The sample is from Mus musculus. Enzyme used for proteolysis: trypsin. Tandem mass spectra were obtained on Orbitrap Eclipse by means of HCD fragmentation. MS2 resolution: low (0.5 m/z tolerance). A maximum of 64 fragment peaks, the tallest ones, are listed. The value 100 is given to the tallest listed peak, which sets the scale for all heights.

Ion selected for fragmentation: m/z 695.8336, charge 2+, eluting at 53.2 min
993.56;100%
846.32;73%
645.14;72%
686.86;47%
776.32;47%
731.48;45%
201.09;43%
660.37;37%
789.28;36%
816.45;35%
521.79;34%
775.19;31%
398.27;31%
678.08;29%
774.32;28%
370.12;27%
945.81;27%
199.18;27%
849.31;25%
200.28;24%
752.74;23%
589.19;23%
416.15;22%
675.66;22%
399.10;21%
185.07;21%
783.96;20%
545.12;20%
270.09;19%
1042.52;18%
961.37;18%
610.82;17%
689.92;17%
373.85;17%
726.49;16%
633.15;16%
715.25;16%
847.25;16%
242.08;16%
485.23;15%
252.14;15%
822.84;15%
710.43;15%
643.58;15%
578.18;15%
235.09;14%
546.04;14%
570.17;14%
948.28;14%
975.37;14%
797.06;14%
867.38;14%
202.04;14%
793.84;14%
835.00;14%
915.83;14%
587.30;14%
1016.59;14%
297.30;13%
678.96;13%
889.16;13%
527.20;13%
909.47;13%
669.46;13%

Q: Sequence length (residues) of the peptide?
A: Residues: 13.

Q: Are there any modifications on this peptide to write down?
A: No.

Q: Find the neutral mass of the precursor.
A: Taking the proton mass 1.00728 off the m/z and then multiplying by 2 gives 1389.653 Da.

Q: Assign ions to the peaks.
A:
660.37	y6
731.48	y7
846.32	y8
993.56	y9
199.18	b2
270.09	b3
398.27	b4
975.37	b9
252.14	b3-H2O
686.86	prec-H2O^2
847.25	y8 M+1

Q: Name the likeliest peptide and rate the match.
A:
1. TPAQFDADELRGA	0.99

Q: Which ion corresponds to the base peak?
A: The peak at m/z 993.56 belongs to y9, i.e. the last 9 residues (FDADELRGA), charge 1+.

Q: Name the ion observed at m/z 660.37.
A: m/z 660.37 is assigned as y6, that is, the last 6 residues (DELRGA), charge 1+.